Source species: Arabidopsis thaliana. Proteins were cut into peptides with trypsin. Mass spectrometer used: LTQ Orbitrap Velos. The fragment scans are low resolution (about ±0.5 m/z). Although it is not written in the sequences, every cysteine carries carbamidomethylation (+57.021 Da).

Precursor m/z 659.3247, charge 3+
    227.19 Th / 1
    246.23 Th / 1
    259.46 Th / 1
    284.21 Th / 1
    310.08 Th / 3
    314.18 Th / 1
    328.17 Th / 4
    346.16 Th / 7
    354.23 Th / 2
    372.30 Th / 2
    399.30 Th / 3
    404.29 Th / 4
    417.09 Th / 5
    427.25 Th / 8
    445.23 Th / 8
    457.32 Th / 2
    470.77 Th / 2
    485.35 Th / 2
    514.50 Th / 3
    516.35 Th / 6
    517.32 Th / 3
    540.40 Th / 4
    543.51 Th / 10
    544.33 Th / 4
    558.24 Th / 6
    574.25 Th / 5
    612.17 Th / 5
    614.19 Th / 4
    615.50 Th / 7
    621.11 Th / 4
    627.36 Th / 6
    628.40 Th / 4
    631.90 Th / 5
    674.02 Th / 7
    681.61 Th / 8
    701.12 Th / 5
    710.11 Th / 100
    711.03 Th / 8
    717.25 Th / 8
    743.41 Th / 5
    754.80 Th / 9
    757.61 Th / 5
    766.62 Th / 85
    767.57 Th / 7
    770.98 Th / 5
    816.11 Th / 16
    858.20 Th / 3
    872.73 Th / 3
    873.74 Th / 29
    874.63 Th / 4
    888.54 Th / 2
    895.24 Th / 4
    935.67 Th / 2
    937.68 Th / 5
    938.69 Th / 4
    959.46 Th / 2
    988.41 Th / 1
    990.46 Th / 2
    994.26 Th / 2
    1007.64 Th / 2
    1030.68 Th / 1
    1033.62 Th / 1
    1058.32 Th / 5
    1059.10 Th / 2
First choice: (ac)-TSDVIGSDEGTHFTLQVK
Assignment confidence: 80%
Not ruled out: none found
Neutral mass: 1974.952 Da
Peaks accounted for: 328.17 b3-H2O | 346.16 b3 | 427.25 b4-H2O | 445.23 b4 | 543.51 b11-H2O 2+ | 558.24 b5 | 615.50 b6 | 681.61 y12 2+ | 710.11 y13 2+ | 766.62 y14 2+ | 816.11 y15 2+ | 873.74 y16 2+ | 1030.68 y9